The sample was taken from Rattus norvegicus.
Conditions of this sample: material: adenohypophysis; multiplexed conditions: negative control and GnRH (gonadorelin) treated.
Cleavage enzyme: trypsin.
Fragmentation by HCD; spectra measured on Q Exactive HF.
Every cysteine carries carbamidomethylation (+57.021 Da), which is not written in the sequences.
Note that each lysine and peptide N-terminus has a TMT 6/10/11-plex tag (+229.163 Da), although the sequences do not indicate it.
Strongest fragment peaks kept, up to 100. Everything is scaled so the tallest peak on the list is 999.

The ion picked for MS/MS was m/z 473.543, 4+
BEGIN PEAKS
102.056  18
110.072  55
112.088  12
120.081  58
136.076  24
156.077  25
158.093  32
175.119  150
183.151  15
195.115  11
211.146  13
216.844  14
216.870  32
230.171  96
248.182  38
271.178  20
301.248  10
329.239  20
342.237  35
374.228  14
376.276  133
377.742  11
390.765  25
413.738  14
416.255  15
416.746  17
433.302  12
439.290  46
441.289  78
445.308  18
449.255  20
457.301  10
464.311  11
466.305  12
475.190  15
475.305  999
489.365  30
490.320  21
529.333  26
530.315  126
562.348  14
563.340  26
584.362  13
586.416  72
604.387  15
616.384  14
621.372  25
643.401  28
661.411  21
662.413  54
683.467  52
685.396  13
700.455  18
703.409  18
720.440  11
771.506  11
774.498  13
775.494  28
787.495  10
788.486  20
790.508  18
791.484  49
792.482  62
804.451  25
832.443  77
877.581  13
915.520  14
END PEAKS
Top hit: GSVGIGGSAVPPPPIK, probability 99%
Elemental formula: C81[13C]8H149N19[15N]2O23; Calculated mass: 1890.1344 Da; Matched intensity: 23%; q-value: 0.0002; Precursor neutral mass: 1890.143 Da; Residues whose order the peaks leave open: G1-S2, V3-G4, G6-A9
Annotation: 376.276 -> y1; 530.315 -> b4; 230.171 -> cleaved tag; 586.416 -> y3; 683.467 -> y4; 439.290 -> y6^2+; 342.237 -> y4^2+; 489.365 -> y2; 643.401 -> b5; 390.765 -> y5^2+; 445.308 -> a3; 915.520 -> b9; 374.228 -> b2; 877.581 -> y6